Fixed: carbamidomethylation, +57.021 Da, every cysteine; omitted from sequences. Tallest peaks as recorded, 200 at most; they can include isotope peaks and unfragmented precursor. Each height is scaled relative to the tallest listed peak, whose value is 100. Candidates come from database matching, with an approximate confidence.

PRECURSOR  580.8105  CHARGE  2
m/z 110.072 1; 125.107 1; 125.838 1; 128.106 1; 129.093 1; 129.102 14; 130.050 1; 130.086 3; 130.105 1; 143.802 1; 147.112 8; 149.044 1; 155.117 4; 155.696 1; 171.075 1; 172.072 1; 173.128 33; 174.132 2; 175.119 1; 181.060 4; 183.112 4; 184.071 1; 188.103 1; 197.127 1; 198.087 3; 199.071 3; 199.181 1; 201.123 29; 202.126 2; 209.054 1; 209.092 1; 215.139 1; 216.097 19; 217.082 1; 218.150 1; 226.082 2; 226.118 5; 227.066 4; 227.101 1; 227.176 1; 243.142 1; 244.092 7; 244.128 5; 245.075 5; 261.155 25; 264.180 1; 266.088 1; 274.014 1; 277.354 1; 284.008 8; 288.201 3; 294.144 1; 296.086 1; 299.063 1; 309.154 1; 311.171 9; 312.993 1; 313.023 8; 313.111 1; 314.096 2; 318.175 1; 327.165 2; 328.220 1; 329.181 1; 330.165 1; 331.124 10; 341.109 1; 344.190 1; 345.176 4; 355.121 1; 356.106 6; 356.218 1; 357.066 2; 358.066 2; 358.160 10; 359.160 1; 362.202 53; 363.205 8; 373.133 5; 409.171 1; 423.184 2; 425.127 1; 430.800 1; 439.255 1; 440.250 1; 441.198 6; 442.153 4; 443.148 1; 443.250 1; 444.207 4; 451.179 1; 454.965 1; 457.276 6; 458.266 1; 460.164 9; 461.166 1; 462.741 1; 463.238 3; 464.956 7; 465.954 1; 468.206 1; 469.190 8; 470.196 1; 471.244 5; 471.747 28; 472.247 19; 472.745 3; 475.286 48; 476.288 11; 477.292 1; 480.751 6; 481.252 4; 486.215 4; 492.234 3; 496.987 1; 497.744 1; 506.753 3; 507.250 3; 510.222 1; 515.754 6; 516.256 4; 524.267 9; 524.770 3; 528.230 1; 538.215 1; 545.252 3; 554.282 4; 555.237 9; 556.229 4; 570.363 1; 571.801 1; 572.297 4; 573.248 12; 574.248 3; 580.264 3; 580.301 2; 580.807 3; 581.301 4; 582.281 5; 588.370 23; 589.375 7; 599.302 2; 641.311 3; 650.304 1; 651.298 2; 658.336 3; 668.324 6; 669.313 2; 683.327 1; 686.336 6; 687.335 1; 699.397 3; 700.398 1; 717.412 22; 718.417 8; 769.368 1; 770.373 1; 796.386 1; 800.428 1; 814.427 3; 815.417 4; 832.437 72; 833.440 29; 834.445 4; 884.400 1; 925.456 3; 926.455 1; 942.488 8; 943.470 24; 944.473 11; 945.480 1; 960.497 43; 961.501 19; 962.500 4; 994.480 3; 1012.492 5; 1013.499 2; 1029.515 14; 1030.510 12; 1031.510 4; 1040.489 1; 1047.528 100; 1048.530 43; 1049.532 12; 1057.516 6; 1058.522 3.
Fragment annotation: y1 +K at 147.112; y2 +N at 261.155; y3 +T at 362.202; y4 +L at 475.286; y5 +I at 588.370; y6 +E at 717.412; y7 +D at 832.437; y8 +Q at 960.497; y8^2 at 480.751; y9 +S at 1047.528; y9^2 at 524.267; b2 +IS at 201.123; b3 +Q at 329.181; b4 +D at 444.207; b5 +E at 573.248; b6 +I at 686.336; y1-18 at 129.102; y1-17 at 130.086; y2-18 at 243.142; y2-17 at 244.128; y3-18 at 344.190; y3-17 at 345.176; y4-18 at 457.276; y5-18 at 570.363; y6-18 at 699.397; y7-18 at 814.427; y7-17 at 815.417; y8-18 at 942.488; y8-17 at 943.470; y8-18^2 at 471.747; y9-18 at 1029.515; y9-17^2 at 515.754; b2-18 at 183.112; b3-18 at 311.171; b5-18 at 555.237; b6-18 at 668.324; b6-17 at 669.313; a2 at 173.128; a5 at 545.252; a6 at 658.336; precursor-18^2 at 571.801; precursor-17^2 at 572.297; precursor^2 at 580.807; internal SQ-28 at 188.103; internal LT-18 at 197.127; internal SQ-18 at 198.087; internal IL-28 at 199.181; internal LT at 215.139; internal SQ at 216.097; internal DE-28 at 217.082; internal DE-18 at 227.066; internal IL at 227.176; internal QD at 244.092; internal DE at 245.075; internal SQD-18 at 313.111; internal ILT at 328.220; internal SQD at 331.124; internal QDE-18 at 355.121; internal EIL at 356.218; internal DEI at 358.160; internal QDE at 373.133; internal SQDE at 460.164; internal DEIL at 471.244; internal QDEI at 486.215; y1-18 13C at 130.105; a2 13C at 174.132; b2 13C at 202.126; internal DEI 13C at 359.160; y3 13C at 363.205; internal SQDE 13C at 461.166; y8-18^2 13C at 472.247; y8-18^2 13C2 at 472.745; y4 13C at 476.288; y4 13C2 at 477.292; y8^2 13C at 481.252; y9-17^2 13C at 516.256; y9^2 13C at 524.770; b5 13C at 574.248; y5 13C at 589.375; b6 13C at 687.335; y6-18 13C at 700.398; y6 13C at 718.417; y7 13C at 833.440; y7 13C2 at 834.445; y8-17 13C at 944.473; y8-17 13C2 at 945.480; y8 13C at 961.501; y8 13C2 at 962.500; y9-18 13C at 1030.510; y9-18 13C2 at 1031.510; y9 13C at 1048.530; y9 13C2 at 1049.532
Candidate: ISQDEILTNK [99%]
PTMs: none
Chemical formula: C49H85N13O19
Matched intensity: 84%
Neutral mass: 1159.606 Da
Order not shown by the fragments: none

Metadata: The sample was prepared from Homo sapiens. Acquired with HCD fragmentation.